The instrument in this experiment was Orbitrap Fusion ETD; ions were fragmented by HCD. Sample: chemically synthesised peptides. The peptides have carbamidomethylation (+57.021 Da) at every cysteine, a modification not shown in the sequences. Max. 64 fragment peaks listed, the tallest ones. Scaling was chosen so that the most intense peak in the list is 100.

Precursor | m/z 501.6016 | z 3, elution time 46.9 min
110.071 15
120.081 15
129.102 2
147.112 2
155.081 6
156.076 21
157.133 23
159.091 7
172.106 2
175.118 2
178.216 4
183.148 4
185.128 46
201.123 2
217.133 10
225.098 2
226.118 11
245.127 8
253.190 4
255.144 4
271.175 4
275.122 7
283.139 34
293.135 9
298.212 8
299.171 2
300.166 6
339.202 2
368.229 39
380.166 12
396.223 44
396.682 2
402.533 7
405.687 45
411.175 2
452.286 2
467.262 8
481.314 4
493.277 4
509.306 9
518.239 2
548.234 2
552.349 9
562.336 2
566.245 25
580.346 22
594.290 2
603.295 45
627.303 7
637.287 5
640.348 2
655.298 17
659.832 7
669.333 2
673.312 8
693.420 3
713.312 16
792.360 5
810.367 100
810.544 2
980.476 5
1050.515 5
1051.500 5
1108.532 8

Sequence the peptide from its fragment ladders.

The neutral mass is 1501.783 Da for the 3+ precursor at m/z 501.6016.

Reading the y ions from the C-terminus, with water plus a proton (19.018) as the start:
y1 156.076: +137.058 = H
y2 293.135: +137.059 = H
y3 380.166: +87.031 = S
y4 566.245: +186.079 = W
y5 713.312: +147.067 = F
y6 810.367: +97.055 = P
y8 980.476: +170.109 = a gap consistent with A + V, or G + L/I
y9 1051.500: +71.024 = A
y10 1108.532: +57.032 = G
Intact peptide (MH+) less the final y ion: 394.26 = residues left unassigned

b ions in order from the N-terminus, measured from a proton (1.007):
b2 185.128: +184.121 = a gap consistent with A + L/I
b3 298.212: +113.084 = L/I
b5 452.286: +154.074 = a gap consistent with G + P
b? 580.346: +128.060 = a gap consistent with Q, or A + G

From b 298.212, y 1108.532 and the neutral mass: 97.05 = P
From b 580.346, y 980.476 and the neutral mass: 57.02 = G
From b 580.346, y 810.367 and the neutral mass: 113.08 = L/I

Partial sequence: <gap 184.121>LPGAGLPFWSHH. L is written for L/I.

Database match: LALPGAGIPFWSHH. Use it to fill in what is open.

LA weighs 184.121, for the gap of 184.121.
Calculated mass 1501.783 Da; observed 1501.783 Da.

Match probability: 0.99
Interpreted peaks: 110.071: imm(H); 120.081: imm(F); 155.081: internal-PG; 156.076: y1; 157.133: a2; 159.091: imm(W); 185.128: b2; 217.133: internal-PF-CO; 225.098: internal-SH; 226.118: internal-PGA; 245.127: internal-PF; 275.122: y2-H2O; 283.139: internal-PGAG; 293.135: y2; 298.212: b3; 299.171: internal-GAGI; 339.202: internal-ALPG; 380.166: y3; 396.223: internal-PGAGI; 396.682: y6-H2O++; 402.533: y11+++; 405.687: y6++; 411.175: internal-WSH; 452.286: b5; 493.277: internal-PGAGIP; 518.239: internal-PFWS; 548.234: y4-H2O; 552.349: a7; 562.336: b7-H2O; 566.245: y4; 580.346: b7; 594.290: y11-H2O++; 603.295: y11++; 655.298: internal-PFWSH; 659.832: y12++; 713.312: y5; 792.360: y6-H2O; 810.367: y6; 980.476: y8; 1051.500: y9; 1108.532: y10